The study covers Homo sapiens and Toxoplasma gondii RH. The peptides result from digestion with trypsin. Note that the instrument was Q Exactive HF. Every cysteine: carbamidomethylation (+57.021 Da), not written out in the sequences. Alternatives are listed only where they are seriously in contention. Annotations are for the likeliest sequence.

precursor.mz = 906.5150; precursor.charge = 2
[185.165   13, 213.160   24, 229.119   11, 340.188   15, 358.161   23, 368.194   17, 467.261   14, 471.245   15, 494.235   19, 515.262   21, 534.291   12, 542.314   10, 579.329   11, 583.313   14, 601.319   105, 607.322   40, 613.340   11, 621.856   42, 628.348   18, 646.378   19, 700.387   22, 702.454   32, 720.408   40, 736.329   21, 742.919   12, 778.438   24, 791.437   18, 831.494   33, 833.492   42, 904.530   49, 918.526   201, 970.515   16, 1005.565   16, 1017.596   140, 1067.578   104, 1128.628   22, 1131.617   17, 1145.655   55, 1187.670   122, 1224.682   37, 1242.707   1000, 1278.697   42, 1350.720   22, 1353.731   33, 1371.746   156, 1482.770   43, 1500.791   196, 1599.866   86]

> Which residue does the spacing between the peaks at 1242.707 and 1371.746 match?
Taking the difference yields 129.039, in agreement with glutamate (E), residue mass 129.043.

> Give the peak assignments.
185.17 [a2], 213.16 [b2], 358.16 [int. VEE], 471.25 [int. LVEE], 613.34 [y11-NH3 2+], 621.86 [y11 2+], 702.45 [y6], 831.49 [y7], 918.53 [y8], 1017.60 [y9], 1128.63 [y10-NH3], 1145.66 [y10], 1242.71 [y11], 1353.73 [y12-H2O], 1371.75 [y12], 1482.77 [y13-H2O], 1500.79 [y13], 1599.87 [y14]

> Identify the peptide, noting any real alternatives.
VLVEEPQVSETISILR, probability 99%
Probable second peptide in the scan: LDAGHIILATGSEASPLPGNVVPIDEK, 3+, precursor 905.15. Ions: 229.12 [b2], 494.24 [b5], 601.32 [y5], 607.32 [b6], 700.39 [y6], 720.41 [b7], 833.49 [b8], 904.53 [b9], 970.52 [y9], 1067.58 [y10]